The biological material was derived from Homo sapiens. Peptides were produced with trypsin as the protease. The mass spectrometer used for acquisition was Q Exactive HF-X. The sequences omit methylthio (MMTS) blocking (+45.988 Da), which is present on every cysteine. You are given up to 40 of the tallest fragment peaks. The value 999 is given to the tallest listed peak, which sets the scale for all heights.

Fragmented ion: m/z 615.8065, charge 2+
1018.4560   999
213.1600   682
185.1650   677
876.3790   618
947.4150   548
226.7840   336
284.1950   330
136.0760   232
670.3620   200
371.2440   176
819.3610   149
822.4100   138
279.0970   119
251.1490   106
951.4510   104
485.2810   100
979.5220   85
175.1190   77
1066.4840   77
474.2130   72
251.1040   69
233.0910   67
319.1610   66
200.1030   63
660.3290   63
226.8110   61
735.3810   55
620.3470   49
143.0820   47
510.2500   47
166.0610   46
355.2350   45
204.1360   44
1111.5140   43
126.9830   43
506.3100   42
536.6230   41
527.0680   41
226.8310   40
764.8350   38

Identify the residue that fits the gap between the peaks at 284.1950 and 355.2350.
Taking the difference yields 71.0400, in agreement with alanine (A), residue mass 71.0371.

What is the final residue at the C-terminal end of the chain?
It is arginine (R).

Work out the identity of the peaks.
y10 = 1018.4560 | b2 = 213.1600 | a2 = 185.1650 | y8 = 876.3790 | y9 = 947.4150 | b3 = 284.1950 | y6 = 670.3620 | y3 = 371.2440 | y7 = 819.3610 | y4 = 485.2810 | y1 = 175.1190 | y9 2+ = 474.2130 | int. AAG = 200.1030 | int. AA = 143.0820 | b4 = 355.2350

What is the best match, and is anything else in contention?
VLAAGCGQNPVR 0.99